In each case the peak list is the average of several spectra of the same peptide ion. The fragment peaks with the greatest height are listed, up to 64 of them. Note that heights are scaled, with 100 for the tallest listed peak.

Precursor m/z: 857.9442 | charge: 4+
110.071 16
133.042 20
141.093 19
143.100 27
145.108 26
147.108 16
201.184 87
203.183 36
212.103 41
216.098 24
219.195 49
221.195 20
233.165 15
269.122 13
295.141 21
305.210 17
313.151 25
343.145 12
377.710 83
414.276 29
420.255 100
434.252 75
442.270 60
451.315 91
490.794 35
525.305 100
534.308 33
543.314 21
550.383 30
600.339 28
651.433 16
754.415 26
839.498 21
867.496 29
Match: [iTRAQ8plex]-HTGPGILSMANAGPNTN[Deamidated]GSQFFIC[Carbamidomethyl]TVK[iTRAQ8plex] (confidence 55%) / [iTRAQ8plex]-HTGPGILSMAN[Deamidated]AGPNTNGSQFFIC[Carbamidomethyl]TVK[iTRAQ8plex] (confidence 10%) / [iTRAQ8plex]-HTGPGILSMANAGPN[Deamidated]TNGSQFFIC[Carbamidomethyl]TVK[iTRAQ8plex] (confidence 10%) / [iTRAQ8plex]-HTGPGILSMANAGPNTNGSQ[Deamidated]FFIC[Carbamidomethyl]TVK[iTRAQ8plex] (confidence 10%)
Source protein: Peptidyl-prolyl cis-trans isomerase CYP20-3, chloroplastic (CYP20-3, P34791)
Location: 183-209
Peak identities (best match): 110.071 immonium H, 133.042 immonium C(cam), 212.103 int(PN), 216.098 int(NT), 269.122 int(GPN), 295.141 int(FF), 305.210 whole tag, 313.151 int(PNT), 377.710 b5^2, 414.276 a1, 434.252 b6^2, 442.270 b1, 451.315 y1, 490.794 b7^2, 525.305 b2-H2O, 534.308 b8^2, 543.314 b2, 550.383 y2, 600.339 b3, 651.433 y3, 754.415 b5, 839.498 a6, 867.496 b6

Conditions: This one is from Arabidopsis thaliana. Fragmented by HCD.